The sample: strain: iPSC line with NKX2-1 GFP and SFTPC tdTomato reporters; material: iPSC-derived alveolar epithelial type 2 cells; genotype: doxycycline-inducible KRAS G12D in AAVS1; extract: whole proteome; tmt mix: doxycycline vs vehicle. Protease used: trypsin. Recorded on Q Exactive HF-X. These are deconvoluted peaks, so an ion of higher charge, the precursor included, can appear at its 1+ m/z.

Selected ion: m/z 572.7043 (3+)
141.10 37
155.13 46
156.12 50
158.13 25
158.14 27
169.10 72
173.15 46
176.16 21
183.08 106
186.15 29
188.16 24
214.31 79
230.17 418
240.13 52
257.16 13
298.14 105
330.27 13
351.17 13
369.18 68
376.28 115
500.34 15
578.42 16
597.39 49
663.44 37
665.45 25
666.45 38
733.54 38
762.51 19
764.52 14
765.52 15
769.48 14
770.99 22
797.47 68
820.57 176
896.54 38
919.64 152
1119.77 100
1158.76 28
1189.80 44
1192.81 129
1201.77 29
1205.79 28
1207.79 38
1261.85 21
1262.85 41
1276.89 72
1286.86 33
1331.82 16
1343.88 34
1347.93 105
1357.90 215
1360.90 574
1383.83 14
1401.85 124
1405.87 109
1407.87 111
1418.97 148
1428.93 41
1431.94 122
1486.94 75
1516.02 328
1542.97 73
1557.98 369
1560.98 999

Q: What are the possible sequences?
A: (ac)-SAPAAK(tmt)VSK(tmt)K(tmt), probability 99%

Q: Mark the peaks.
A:
230.17 intact tag
1516.02 y8
820.57 y3
919.64 y4
1418.97 y7
376.28 y1
183.08 b2-H2O
298.14 b3
1347.93 y6
1276.89 y5
797.47 b6
369.18 b4
240.13 internal APA
597.39 internal PAAK(tmt)
896.54 b7
733.54 y2
500.34 internal AAK(tmt)
769.48 a6
351.17 b4-H2O

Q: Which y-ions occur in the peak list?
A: y1, y2, y3, y4, y5, y6, y7 and y8.

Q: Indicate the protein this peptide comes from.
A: Isoform 2 of Protein SET (SET, Q01105-2), residues 2 to 11.